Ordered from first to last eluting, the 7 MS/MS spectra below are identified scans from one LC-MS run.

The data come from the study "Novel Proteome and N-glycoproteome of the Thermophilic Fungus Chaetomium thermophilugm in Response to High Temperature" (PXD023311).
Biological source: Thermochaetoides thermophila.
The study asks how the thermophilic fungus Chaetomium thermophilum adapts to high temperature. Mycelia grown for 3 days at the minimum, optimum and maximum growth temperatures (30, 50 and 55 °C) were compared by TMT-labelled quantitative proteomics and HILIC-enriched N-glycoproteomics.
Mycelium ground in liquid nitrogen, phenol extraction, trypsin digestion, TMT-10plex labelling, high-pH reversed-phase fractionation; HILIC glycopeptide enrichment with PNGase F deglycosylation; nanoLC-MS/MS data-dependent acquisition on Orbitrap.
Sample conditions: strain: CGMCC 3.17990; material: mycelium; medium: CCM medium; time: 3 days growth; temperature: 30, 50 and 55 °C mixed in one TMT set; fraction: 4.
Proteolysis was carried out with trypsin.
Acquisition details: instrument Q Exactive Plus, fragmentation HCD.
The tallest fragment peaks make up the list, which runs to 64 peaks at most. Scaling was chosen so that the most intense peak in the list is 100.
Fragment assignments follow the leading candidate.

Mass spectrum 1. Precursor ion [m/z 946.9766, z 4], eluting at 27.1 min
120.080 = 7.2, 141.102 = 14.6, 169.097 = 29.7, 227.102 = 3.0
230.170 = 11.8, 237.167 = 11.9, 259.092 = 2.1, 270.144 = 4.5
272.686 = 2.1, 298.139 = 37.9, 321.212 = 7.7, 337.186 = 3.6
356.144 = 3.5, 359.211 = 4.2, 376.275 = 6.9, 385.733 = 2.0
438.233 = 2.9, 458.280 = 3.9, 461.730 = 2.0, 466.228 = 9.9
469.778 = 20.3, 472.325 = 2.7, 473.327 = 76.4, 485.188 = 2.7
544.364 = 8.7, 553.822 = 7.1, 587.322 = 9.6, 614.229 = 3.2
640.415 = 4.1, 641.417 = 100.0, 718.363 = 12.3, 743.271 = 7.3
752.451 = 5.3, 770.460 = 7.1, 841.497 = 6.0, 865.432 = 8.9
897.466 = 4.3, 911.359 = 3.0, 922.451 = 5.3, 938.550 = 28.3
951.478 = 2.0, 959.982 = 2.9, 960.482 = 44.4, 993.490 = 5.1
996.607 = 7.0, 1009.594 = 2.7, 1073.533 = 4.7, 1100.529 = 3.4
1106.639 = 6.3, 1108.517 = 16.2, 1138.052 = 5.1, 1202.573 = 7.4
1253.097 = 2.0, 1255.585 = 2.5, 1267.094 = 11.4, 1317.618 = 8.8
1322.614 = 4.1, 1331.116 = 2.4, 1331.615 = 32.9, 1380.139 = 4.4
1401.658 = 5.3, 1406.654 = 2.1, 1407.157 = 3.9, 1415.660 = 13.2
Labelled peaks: 641.417 -> y4 | 473.327 -> y2 | 960.482 -> b13(2+) | 298.139 -> internal-PAE | 1331.615 -> b19(2+) | 169.097 -> internal-AP | 938.550 -> y7 | 469.778 -> y7(2+) | 1108.517 -> b8 | 141.102 -> internal-AP-28 | 718.363 -> b4 | 237.167 -> y2(2+) | 230.170 -> intact tag | 1267.094 -> b18(2+) | 466.228 -> internal-PAEPA | 587.322 -> b3 | 865.432 -> b5 | 544.364 -> y3 | 321.212 -> y4(2+) | 1202.573 -> b17(2+) | 743.271 -> internal-PEEEEE | 120.080 -> Imm-F | 770.460 -> y5 | 376.275 -> y1 | 841.497 -> y6 | 752.451 -> y5-18 | 922.451 -> b6 | 993.490 -> b7 | 1138.052 -> b16(2+) | 1073.533 -> b15(2+) | 359.211 -> b1 | 1322.614 -> b19-18(2+) | 458.280 -> b2 | 356.144 -> internal-PEE | 614.229 -> internal-PEEEE | 227.102 -> internal-PE | 485.188 -> internal-PEEE | 1009.594 -> y8 | 1255.585 -> b9 | 272.686 -> y3(2+) | 259.092 -> internal-EE | 951.478 -> b13-18(2+) | 385.733 -> y5(2+)
Possible identities: {"(tmt)-EVEMFGADFSGYK(tmt)PEEEEEP(ox)APAEPAPK(tmt) as its M+1 isotope": "fairly confident, 85%", "other": "doubtful, 15%"}
Residues whose order the peaks leave open: S10-K13, P14-E15

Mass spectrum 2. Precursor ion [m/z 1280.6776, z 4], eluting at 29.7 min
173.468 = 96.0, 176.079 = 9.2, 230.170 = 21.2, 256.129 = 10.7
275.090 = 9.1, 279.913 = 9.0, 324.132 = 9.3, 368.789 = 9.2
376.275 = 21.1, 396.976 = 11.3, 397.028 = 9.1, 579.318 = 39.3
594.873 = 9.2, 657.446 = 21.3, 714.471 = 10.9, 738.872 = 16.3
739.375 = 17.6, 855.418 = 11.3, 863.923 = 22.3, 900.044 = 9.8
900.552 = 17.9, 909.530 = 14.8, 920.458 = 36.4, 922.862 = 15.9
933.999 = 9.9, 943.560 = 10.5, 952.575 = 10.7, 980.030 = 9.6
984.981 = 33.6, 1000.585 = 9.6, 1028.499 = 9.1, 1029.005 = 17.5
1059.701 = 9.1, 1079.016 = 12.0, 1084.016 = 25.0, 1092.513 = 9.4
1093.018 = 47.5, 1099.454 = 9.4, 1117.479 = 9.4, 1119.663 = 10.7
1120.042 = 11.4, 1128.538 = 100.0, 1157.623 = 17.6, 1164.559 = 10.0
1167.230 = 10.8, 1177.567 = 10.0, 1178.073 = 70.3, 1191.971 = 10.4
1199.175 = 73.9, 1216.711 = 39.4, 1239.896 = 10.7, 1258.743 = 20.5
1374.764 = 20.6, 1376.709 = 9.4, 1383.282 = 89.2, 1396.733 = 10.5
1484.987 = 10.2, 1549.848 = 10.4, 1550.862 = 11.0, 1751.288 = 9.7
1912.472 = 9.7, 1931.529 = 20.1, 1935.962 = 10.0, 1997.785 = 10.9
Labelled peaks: 1128.538 -> b15(2+) | 1383.282 -> y22(2+) | 1199.175 -> y18(2+) | 1178.073 -> b16(2+) | 1093.018 -> b14(2+) | 1216.711 -> y9 | 579.318 -> b5(2+) | 920.458 -> b11(2+) | 984.981 -> b12(2+) | 1084.016 -> b14-18(2+) | 863.923 -> b10(2+) | 230.170 -> intact tag | 376.275 -> y1 | 1374.764 -> y22-17(2+) | 900.552 -> y12(2+) 13C | 739.375 -> b8(2+) 13C | 1157.623 -> b5 | 1029.005 -> b13(2+) 13C | 738.872 -> b8(2+) | 909.530 -> y6 | 1119.663 -> y8 | 256.129 -> internal-PSA | 943.560 -> y13(2+) | 900.044 -> y12(2+) | 1000.585 -> y14(2+) | 1028.499 -> b13(2+)
Possible identities: {"(tmt)-YEYK(tmt)N(deam)GFDSYIESEAVPSALPTAQNSPQK(tmt)PPLGLYAEK(tmt)": "fairly confident, 90%"}
Residues whose order the peaks leave open: Y1-N5, G6-D8, S9-Y10, P17-L20, P21-Q24, P27-K29, P31-L32, G33-E37

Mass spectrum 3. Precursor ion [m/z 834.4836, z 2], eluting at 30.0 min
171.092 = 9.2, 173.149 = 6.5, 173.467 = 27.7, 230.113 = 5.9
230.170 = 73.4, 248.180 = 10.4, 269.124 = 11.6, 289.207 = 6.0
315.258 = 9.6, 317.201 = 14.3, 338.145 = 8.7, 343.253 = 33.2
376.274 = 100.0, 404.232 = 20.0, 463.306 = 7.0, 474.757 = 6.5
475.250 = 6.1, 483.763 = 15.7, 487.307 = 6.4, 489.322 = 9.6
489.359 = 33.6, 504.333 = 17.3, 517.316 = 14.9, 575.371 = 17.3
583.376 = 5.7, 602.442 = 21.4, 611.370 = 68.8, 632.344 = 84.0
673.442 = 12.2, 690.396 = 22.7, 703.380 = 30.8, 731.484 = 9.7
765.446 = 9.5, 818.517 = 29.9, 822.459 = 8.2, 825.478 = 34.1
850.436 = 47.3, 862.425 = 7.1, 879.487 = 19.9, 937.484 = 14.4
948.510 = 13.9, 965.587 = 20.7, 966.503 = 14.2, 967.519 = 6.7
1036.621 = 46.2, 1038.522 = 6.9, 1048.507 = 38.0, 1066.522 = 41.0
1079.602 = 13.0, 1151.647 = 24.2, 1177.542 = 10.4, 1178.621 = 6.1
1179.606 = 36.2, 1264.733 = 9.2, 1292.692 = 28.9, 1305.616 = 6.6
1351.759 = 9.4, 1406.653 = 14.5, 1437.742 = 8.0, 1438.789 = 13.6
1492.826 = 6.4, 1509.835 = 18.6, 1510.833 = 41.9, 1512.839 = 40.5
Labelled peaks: 376.274 -> y1 | 632.344 -> b4 | 230.170 -> intact tag | 1036.621 -> y7 | 1066.522 -> b8 | 1048.507 -> b8-18 | 1179.606 -> b9 | 825.478 -> precursor-18(2+) | 489.359 -> y2 | 703.380 -> b5 | 818.517 -> y5 | 1292.692 -> b10 | 1151.647 -> y8 | 602.442 -> y3 | 965.587 -> y6 | 404.232 -> b2 | 517.316 -> b3 | 937.484 -> b7 | 317.201 -> b1 | 731.484 -> y4 | 489.322 -> a3 | 1351.759 -> y10 | 1264.733 -> y9 | 1038.522 -> a8 | 289.207 -> a1
Possible identities: {"(tmt)-SSIDAFSQ(deam)IIK(tmt)": "confident, 99%"}
Residues whose order the peaks leave open: none

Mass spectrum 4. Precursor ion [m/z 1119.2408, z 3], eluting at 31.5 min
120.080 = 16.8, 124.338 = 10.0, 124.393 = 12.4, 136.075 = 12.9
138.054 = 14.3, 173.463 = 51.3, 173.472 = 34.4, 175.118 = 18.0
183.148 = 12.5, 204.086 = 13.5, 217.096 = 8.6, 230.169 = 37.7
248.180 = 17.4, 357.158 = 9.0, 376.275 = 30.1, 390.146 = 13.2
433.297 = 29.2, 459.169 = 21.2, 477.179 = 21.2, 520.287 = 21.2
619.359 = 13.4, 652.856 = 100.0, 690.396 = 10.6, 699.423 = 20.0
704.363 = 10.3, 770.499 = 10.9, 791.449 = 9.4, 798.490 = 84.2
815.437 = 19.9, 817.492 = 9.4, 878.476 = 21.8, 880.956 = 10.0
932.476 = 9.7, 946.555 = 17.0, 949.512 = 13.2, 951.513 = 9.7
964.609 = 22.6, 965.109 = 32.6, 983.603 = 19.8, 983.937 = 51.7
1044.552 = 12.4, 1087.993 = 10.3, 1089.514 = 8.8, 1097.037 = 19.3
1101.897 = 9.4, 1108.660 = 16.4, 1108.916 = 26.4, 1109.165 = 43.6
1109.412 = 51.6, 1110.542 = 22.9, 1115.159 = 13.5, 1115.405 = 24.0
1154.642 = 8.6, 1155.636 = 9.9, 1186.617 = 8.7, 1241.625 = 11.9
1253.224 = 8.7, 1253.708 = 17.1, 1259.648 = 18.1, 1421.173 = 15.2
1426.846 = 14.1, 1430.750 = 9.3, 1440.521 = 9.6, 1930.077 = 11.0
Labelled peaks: 798.490 -> b6 | 230.169 -> intact tag | 376.275 -> y1 | 433.297 -> y2 | 878.476 -> y7 | 699.423 -> b5 | 1259.648 -> y10 | 1253.708 -> b10 | 120.080 -> Imm-F | 619.359 -> y4 | 949.512 -> y8 | 136.075 -> Imm-Y | 1241.625 -> y10-18 | 770.499 -> a6 | 690.396 -> y5 | 1155.636 -> b9 13C | 791.449 -> y6 | 357.158 -> internal-VPC(cam) | 1154.642 -> b9
Possible identities: {"(tmt)-IVEAGVPC(cam)VVSAGNDGATGIFYASTAAN(deam)GK(tmt)": "fairly confident, 85%", "other": "doubtful, 15%"}
Residues whose order the peaks leave open: I1-G5, P7-V9, S11-I20, F21-Y22, A27-N28

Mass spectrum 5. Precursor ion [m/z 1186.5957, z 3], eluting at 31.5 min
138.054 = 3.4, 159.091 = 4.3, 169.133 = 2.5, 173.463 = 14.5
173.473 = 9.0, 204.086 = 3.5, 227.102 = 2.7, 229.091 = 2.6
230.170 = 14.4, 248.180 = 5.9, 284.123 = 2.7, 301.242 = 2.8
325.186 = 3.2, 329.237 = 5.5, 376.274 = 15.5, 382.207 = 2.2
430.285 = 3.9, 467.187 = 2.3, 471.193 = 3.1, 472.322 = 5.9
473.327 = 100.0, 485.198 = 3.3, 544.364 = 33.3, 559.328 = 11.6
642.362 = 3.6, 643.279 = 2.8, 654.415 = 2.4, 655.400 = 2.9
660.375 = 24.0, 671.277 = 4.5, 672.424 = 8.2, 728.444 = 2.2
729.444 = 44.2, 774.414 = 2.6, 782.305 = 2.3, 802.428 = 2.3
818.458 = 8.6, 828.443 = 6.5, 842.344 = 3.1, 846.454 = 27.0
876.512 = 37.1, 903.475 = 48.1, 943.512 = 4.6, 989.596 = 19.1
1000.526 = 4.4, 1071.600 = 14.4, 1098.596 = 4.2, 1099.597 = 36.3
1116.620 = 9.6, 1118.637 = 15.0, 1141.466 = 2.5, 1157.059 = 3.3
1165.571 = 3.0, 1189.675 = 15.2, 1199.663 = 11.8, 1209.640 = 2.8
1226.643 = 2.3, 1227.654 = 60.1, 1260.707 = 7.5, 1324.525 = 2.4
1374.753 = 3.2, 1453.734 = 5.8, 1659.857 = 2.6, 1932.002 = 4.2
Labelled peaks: 473.327 -> y2 | 1227.654 -> b9 | 903.475 -> b6 | 729.444 -> y5 | 876.512 -> y6 | 1099.597 -> b8 | 544.364 -> y3 | 846.454 -> b5 | 660.375 -> b4 | 989.596 -> y7 | 376.274 -> y1 | 1189.675 -> y9 | 1118.637 -> y8 | 1071.600 -> a8 | 230.170 -> intact tag | 1199.663 -> a9 | 559.328 -> b3 | 818.458 -> a5 | 672.424 -> y4 | 1260.707 -> y10 | 828.443 -> b5-18 | 329.237 -> b1 | 671.277 -> internal-PEGSNW | 1000.526 -> b7 | 159.091 -> Imm-W | 430.285 -> b2 | 642.362 -> b4-18 | 1157.059 -> y20-17(2+) | 485.198 -> internal-PEGSN | 325.186 -> internal-PVQ | 1374.753 -> y11 | 1165.571 -> y20(2+) | 655.400 -> y4-17 | 1209.640 -> b9-18 | 301.242 -> a1 | 284.123 -> internal-PEG | 227.102 -> internal-PE | 229.091 -> internal-NN | 1659.857 -> y14 | 654.415 -> y4-18 | 382.207 -> internal-GPVQ
Possible identities: {"(tmt)-VTETWGPVQPEGSNWGNNNAAELFGQAPK(tmt) as its M+1 isotope": "fairly confident, 95%"}
Residues whose order the peaks leave open: P10-W15, G16-N18

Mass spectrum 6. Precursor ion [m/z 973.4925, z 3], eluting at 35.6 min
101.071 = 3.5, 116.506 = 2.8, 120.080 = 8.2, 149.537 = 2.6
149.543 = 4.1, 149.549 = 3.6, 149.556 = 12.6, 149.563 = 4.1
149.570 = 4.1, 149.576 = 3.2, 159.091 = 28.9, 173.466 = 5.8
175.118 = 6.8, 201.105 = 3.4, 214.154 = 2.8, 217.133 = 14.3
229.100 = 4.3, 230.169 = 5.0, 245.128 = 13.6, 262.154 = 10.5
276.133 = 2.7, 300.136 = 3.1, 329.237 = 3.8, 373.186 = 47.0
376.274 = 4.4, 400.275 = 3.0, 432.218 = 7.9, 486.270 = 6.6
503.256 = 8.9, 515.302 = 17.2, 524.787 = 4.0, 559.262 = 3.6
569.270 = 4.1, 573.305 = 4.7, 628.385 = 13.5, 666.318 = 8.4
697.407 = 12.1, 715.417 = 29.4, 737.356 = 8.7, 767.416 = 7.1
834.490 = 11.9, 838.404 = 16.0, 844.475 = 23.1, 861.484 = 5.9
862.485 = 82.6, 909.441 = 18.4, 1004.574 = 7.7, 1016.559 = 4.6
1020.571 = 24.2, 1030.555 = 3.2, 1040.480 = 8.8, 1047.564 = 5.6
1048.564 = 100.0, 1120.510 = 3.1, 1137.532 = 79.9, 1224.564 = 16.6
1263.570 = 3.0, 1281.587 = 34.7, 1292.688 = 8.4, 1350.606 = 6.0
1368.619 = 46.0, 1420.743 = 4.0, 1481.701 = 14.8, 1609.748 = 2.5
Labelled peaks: 1048.564 -> b7 | 862.485 -> b6 | 1137.532 -> y11 | 1368.619 -> y14 | 1281.587 -> y13 | 715.417 -> b5 | 159.091 -> Imm-W | 1020.571 -> a7 | 844.475 -> b6-18 | 909.441 -> y9 | 515.302 -> b3 | 1224.564 -> y12 | 838.404 -> y8 | 1481.701 -> y15 | 628.385 -> b4 | 697.407 -> b5-18 | 834.490 -> a6 | 503.256 -> y5 | 1040.480 -> y10 | 737.356 -> y7 | 666.318 -> y6 | 120.080 -> Imm-F | 432.218 -> y4 | 175.118 -> y1 | 1350.606 -> y14-18 | 230.169 -> intact tag | 229.100 -> internal-PM | 569.270 -> y11(2+) | 329.237 -> b1 | 101.071 -> Imm-Q | 201.105 -> internal-PM-28 | 1030.555 -> b7-18 | 1120.510 -> y11-17 | 300.136 -> internal-WP(ox) | 400.275 -> b2 | 1263.570 -> y13-18 | 276.133 -> internal-FQ | 1609.748 -> y16
Possible identities: {"(tmt)-VADISFWP(ox)FQLSGSPMATAYAGAER as its M+1 isotope": "fairly confident, 90%"}
Residues whose order the peaks leave open: P8-F9, G22-E24

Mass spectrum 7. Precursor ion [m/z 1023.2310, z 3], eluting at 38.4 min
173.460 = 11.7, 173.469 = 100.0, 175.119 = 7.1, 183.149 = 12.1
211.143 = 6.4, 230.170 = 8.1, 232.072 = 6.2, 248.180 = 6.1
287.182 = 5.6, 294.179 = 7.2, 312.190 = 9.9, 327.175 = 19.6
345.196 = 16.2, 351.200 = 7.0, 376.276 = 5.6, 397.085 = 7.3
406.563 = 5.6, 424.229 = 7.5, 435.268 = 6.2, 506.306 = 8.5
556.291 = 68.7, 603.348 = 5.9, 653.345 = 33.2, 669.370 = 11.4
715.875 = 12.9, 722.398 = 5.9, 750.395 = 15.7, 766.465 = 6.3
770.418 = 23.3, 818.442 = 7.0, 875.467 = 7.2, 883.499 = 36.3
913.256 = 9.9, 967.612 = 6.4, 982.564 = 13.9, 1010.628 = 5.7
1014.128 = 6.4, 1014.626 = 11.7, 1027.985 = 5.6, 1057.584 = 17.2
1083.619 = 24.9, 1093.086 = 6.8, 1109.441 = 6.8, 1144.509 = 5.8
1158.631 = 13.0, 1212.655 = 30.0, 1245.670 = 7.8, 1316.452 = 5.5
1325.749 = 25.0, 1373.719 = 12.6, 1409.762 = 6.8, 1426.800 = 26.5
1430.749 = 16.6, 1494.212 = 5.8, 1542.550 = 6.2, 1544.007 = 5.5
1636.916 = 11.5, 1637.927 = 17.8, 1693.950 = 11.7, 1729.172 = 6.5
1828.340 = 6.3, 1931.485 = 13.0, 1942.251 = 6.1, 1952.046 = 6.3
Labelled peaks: 556.291 -> b3 | 883.499 -> y7 | 653.345 -> b4 | 1212.655 -> y10 | 1426.800 -> y12 | 1325.749 -> y11 | 1083.619 -> y9 | 770.418 -> y6 | 1637.927 -> y14 13C | 1057.584 -> b8 | 1430.749 -> b12 | 345.196 -> b1 | 750.395 -> b5 | 982.564 -> y8 | 1158.631 -> b9 | 1373.719 -> b11 | 183.149 -> internal-PL-28 | 1693.950 -> y15 | 1636.916 -> y14 | 669.370 -> y5 | 312.190 -> internal-PLT | 506.306 -> y4 | 230.170 -> intact tag | 1245.670 -> b10 | 294.179 -> internal-PLT-18 | 175.119 -> y1 | 1409.762 -> y12-17 | 211.143 -> internal-PL | 435.268 -> y3 | 722.398 -> a5 | 603.348 -> internal-PPPPLT
Possible identities: {"(tmt)-DPNPPPPLTSQGPITLETVLTYAFLR as its M+1 isotope": "confident, 99%"}
Residues whose order the peaks leave open: P2-N3, P6-L8, P13-I14, F24-L25